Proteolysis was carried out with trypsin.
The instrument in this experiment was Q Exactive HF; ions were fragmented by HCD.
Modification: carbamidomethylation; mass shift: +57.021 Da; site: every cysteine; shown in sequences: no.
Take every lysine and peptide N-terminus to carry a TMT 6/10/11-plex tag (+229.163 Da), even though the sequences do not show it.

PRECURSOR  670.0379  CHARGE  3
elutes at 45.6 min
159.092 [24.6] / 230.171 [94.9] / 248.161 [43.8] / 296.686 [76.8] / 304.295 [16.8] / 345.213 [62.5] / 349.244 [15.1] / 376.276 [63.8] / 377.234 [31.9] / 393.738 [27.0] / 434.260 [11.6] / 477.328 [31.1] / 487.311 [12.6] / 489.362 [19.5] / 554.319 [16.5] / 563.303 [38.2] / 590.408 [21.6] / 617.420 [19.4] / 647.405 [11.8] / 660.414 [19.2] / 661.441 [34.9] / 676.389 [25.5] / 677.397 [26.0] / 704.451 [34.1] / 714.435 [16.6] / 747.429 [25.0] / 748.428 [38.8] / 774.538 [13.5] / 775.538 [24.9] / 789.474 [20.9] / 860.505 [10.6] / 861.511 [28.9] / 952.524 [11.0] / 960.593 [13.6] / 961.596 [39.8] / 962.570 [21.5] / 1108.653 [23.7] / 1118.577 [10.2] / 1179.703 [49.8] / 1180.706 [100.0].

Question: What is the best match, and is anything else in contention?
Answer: GISLNM[Oxidation]EQWSQLK (prob. 99%)

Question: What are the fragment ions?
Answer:
159.092  immonium W
230.171  cleaved tag
376.276  y1
487.311  b3
489.362  y2
617.420  y3
704.451  y4
714.435  b5
1118.577  b8
Probable co-eluting peptide: FGELALTK/2 at m/z 668.92, with b2 434.260, y2 477.328, b3 563.303, y3 590.408, b4 676.389, b5 747.429, b6 860.505, y7 960.593